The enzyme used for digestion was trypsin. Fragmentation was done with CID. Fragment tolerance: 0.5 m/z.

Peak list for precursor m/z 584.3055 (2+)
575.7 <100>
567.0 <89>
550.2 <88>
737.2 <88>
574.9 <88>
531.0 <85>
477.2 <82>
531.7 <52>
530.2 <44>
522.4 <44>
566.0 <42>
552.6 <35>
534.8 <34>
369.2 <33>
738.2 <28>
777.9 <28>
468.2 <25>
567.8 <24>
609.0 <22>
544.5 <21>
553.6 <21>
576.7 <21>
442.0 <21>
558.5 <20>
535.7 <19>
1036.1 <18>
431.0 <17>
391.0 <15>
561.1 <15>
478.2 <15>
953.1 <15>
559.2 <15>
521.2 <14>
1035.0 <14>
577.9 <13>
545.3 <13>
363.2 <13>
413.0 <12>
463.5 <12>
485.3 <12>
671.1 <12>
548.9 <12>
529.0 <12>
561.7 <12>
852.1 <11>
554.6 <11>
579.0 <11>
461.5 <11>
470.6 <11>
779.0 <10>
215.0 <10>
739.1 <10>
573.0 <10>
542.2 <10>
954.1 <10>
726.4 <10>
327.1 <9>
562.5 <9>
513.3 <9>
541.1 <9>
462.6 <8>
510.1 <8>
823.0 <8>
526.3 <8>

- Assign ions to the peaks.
  215.0 [b2]; 369.2 [y7++]; 431.0 [b4]; 477.2 [y9++]; 510.1 [b5-H2O]; 534.8 [y10++]; 575.7 [p-H2O++]; 726.4 [b7]; 737.2 [y7]; 738.2 [y7 isotope]

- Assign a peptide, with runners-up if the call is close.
  VDTDPVVHASK
Confidence in the match: 0.99

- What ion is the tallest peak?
  The ion p-H2O++ gives the peak at m/z 575.7; it corresponds to the whole peptide after loss of water.

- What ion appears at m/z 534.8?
  Peak m/z 534.8 -> y10++: the last 10 residues (DTDPVVHASK), charge 2+.

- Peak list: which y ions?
  y7, y9 and y10.

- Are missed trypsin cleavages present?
  No missed cleavages.